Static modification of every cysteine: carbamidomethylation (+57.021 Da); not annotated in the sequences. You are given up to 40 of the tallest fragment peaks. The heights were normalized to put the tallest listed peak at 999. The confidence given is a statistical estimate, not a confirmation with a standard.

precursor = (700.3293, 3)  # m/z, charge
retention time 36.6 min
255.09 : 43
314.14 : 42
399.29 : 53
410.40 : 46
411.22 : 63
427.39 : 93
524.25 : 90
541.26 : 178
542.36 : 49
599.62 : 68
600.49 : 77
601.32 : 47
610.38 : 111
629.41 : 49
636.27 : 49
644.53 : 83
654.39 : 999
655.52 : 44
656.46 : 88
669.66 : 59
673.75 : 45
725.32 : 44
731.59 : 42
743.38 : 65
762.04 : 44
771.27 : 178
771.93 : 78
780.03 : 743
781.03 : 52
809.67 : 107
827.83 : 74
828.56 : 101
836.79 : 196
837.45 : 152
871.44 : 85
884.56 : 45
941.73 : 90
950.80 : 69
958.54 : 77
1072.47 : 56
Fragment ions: {"y14^2": 780.03, "y15^2": 836.79, "y14-NH3^2 or y14-H2O^2": 771.27, "b5": 541.26, "a6": 610.38, "b15^2": 809.67, "b4 or y7-H2O^2": 427.39, "y17-H2O^2": 941.73, "b5-NH3": 524.25, "y7": 871.44, "y11^2": 644.53, "y8": 958.54, "y6": 743.38, "y3": 411.22, "y9": 1072.47, "a4": 399.29, "b5+i": 542.36, "y5": 629.41, "y16-H2O^2": 884.56, "b3": 314.14, "y13^2": 731.59}
Sequence: AQNINPSSSQNSQNFATYK (prob. 99%)
Chemical formula: C88H135N27O33; Calculated mass: 2097.9716 Da; Intensity explained: 53%; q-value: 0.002; Measured neutral mass: 2097.966 Da; Termini: one end was not made by the enzyme

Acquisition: Species listed for the study: Mus musculus and Rattus norvegicus. Sample details: method: Orbitrap Elite, nanoLC-MS/MS, CID top-10, positive; genotype: wild type; treatment: affinity purification with anti-GluA1-4 antibody mix. Protein digestion was performed with trypsin. Note that fragmentation was by CID. The fragment scans are low resolution (about ±0.5 m/z).